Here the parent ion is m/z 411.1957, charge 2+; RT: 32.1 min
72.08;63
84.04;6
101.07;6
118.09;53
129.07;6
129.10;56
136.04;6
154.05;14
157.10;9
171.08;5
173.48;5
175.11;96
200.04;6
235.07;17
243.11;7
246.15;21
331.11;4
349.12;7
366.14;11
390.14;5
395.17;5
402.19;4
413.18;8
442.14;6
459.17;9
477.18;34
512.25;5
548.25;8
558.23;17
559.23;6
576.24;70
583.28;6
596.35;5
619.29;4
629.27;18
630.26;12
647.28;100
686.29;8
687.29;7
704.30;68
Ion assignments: 647.28 -> b7 | 175.11 -> y2 | 576.24 -> b6 | 704.30 -> b8 | 72.08 -> Imm-V | 118.09 -> y1 | 477.18 -> b5 | 246.15 -> y3 | 629.27 -> b7-H2O | 235.07 -> b2 | 558.23 -> b6-H2O | 630.26 -> b7-NH3 | 459.17 -> b5-H2O | 157.10 -> y2-H2O | 413.18 -> b5-CH4SO | 686.29 -> b8-H2O | 548.25 -> a6 | 349.12 -> b4 | 243.11 -> internal GGQ | 583.28 -> b7-CH4SO | 84.04 -> Imm-Q-NH3 | 101.07 -> Imm-Q | 129.07 -> internal AG | 512.25 -> b6-CH4SO | 171.08 -> b2-CH4SO | 390.14 -> internal M[Oxidation]GGQ | 619.29 -> a7 | 331.11 -> b4-H2O | 402.19 -> p-H2O 2+
Call: SM[Oxidation]GGQVAGV, near certain, 99%
Modified residues: oxidation on M2
Molecular formula: C32H56N10O13S
Monoisotopic mass: 820.3749 Da
Intensity explained: 84%
Bond coverage: 6 of 8
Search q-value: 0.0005
Observed mass: 820.377 Da
Stretches of unproven order: S1-M2

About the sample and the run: Source species: Homo sapiens. The study characterises the HLA class I immunopeptidome of an Ewing sarcoma cell line expressing HLA-A*02:01 to find presented epitopes of the tumour-associated antigen LOXHD1. Cells were analysed before and after interferon gamma exposure, and the eluted peptides were fractionated into pools before LC-MS. The sample: run type: fraction series; strain: SK-N-MC expressing HLA-A*02:01; material: cells; health: Ewing sarcoma; treatment: untreated; extract: HLA class I peptides (bb7.2 immunoprecipitation); fraction: 2. Enzyme: none (no digestion step). What were the spectra measured on? Orbitrap Fusion.